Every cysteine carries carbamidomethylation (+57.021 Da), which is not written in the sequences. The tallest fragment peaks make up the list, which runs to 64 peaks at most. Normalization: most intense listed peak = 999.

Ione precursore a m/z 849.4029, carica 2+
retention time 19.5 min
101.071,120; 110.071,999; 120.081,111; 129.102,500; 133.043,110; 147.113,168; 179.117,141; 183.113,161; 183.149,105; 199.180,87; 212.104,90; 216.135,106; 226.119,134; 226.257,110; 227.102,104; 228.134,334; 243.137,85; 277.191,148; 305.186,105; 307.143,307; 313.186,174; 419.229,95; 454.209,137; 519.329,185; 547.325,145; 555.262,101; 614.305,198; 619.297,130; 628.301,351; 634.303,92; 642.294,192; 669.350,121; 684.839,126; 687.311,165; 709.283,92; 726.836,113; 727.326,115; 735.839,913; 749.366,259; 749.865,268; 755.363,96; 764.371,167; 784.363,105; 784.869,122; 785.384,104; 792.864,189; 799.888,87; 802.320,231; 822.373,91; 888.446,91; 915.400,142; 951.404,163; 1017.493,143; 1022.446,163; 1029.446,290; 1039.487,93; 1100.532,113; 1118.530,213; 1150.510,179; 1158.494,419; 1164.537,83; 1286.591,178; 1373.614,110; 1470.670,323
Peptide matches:
1) INPSKENLCSTFCK 99%
PTMs: only the fixed ones | Molecular formula: C71H116N20O24S2 | Bond coverage: 13 of 13 | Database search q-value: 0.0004 | Taxon: Bos taurus | Measured neutral mass: 1696.791 Da | Cleavage: one end was not made by the enzyme
Interpreted peaks: 147.113 y1; 307.143 y2; 454.209 y3; 555.262 y4; 642.294 y5; 802.320 y6; 915.400 y7; 1029.446 y8; 1158.494 y9; 1286.591 y10; 1373.614 y11; 687.311 y11²⁺; 1470.670 y12; 735.839 y12²⁺; 792.864 y13²⁺; 228.134 b2; 669.350 b6; 129.102 y1-H2O; 726.836 y12-H2O²⁺; 727.326 y12-NH3²⁺; 1039.487 b9-NH3; 212.104 internal NP; 216.135 internal SK; 313.186 internal PSK; 120.081 imm F; 133.043 imm C(cam)

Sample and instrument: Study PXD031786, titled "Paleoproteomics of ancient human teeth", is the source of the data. Taxonomy: Homo sapiens. Digested with trypsin. Analysis was carried out on Orbitrap Exploris 480.